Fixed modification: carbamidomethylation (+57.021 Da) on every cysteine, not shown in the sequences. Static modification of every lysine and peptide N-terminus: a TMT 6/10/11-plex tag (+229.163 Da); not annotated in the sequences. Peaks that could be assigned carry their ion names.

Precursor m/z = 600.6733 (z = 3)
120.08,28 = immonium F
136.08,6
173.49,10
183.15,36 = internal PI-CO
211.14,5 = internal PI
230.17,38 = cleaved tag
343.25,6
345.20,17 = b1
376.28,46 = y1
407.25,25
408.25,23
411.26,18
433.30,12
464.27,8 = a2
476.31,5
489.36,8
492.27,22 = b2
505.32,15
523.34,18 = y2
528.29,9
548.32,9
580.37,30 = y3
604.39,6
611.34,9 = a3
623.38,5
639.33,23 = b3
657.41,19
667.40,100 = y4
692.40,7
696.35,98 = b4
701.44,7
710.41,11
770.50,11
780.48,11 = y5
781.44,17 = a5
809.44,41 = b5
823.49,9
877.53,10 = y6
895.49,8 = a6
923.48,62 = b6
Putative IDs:
  DFFGINPISGFK (confidence 99%)
Modifications: only the fixed ones; Chemical formula: C81[13C]8H132N16[15N]2O21; Calculated mass: 1799.0024 Da; Precursor error: -2.4 ppm; Backbone bonds with an ion: 11 of 11; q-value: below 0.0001

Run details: Sample: Sus scrofa domesticus. Sample conditions: strain: Large White; material: myocardial tissue. Digestion was done with trypsin. Fragmentation by HCD; spectra measured on Orbitrap Fusion.